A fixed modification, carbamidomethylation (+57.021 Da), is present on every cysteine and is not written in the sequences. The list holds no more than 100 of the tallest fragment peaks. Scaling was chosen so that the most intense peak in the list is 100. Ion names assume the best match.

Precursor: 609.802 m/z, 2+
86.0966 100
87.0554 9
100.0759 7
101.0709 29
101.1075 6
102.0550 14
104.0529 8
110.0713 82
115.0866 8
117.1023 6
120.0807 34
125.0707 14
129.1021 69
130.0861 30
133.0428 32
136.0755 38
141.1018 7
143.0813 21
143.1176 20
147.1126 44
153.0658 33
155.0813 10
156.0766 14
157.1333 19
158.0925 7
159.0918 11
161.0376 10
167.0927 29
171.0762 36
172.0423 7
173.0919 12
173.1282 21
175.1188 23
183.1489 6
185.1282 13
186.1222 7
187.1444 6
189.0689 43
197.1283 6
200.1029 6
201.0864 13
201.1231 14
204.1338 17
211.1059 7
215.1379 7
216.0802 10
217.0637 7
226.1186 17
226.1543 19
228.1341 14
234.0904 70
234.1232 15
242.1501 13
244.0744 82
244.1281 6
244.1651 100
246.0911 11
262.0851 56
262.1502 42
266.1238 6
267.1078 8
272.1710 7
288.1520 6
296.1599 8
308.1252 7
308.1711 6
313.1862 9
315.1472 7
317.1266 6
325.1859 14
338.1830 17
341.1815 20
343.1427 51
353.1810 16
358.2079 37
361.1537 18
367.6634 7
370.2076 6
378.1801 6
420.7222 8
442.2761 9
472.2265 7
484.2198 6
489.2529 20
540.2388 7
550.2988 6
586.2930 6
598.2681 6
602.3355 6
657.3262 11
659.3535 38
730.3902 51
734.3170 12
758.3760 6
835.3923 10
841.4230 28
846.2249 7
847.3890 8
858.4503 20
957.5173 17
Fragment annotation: y1 at 147.1126, y2 at 244.1651, y3 at 358.2079, y4 at 489.2529, y5 at 602.3355, y6 at 659.3535, y7 at 730.3902, y8 at 858.4503, y9 at 957.5173, b2 at 262.0851, b3 at 361.1537, y1-H2O at 129.1021, y1-NH3 at 130.0861, y2-H2O at 226.1543, y3-NH3 at 341.1815, y4-NH3 at 472.2265, y8-NH3 at 841.4230, b2-H2O at 244.0744, b3-H2O at 343.1427, a1 at 133.0428, a2 at 234.0904, int(TV-CO) at 173.1282, int(QA) at 200.1029, int(TV) at 201.1231, int(VQ) at 228.1341, int(AGL) at 242.1501, int(MN) at 246.0911, int(QAGL) at 370.2076, immonium L/I at 86.0966, immonium N at 87.0554, immonium Q at 101.0709, immonium K at 101.1075, immonium M at 104.0529
Best hit: CTVQAGLMNPK
Probability: 99%
Mods: only the fixed ones; Molecular formula: C50H87N15O16S2; Monoisotopic mass: 1217.5897 Da; Matched intensity: 53%; Measured neutral mass: 1217.589 Da; Order not shown by the fragments: C1-T2

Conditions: The sample was taken from Escherichia coli. The peptides come from proteins digested with trypsin. Peptides were fragmented with HCD and the spectra were recorded on Q Exactive.